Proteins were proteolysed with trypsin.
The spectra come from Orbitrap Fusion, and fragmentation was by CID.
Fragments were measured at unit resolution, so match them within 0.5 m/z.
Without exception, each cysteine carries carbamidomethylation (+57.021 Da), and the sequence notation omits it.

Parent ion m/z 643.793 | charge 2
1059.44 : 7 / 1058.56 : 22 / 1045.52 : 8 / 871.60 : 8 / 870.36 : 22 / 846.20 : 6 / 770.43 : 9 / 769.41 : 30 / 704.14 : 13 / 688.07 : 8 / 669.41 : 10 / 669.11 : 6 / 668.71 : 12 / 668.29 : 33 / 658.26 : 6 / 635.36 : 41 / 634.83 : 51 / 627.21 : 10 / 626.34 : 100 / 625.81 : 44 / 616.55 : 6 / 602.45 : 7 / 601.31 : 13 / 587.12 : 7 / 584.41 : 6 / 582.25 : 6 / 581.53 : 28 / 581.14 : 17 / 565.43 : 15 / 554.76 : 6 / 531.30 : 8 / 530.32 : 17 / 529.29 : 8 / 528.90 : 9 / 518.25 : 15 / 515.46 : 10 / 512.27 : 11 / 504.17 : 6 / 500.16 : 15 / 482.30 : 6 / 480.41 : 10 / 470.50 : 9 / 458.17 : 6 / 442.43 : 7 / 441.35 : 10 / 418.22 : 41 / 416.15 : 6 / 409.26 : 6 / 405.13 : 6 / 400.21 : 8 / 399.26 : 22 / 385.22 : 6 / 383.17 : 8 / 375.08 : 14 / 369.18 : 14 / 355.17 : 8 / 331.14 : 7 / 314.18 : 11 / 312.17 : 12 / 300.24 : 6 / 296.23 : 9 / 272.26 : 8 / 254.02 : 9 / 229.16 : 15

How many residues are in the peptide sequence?
The peptide is 12 residues long.

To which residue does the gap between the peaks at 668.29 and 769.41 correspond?
That is a gap of 101.12, so it matches threonine (T) (residue mass 101.05).

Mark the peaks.
229.16 is b2+ | 385.22 is y7++ | 399.26 is b4-H2O+ | 409.26 is y3+ | 518.25 is b5+ | 601.31 is b6-H2O+ | 634.83 is prec-H2O++ | 668.29 is y6+ | 769.41 is y7+ | 770.43 is y7+ M+1 | 870.36 is y8+ | 1058.56 is y10+ | 1059.44 is y10+ M+1

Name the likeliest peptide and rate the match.
#1 LDSTTTSGDAYR (prob. 99%)

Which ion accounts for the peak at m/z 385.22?
It is y7++ at m/z 385.22: the last 7 residues (TSGDAYR), charge 2+.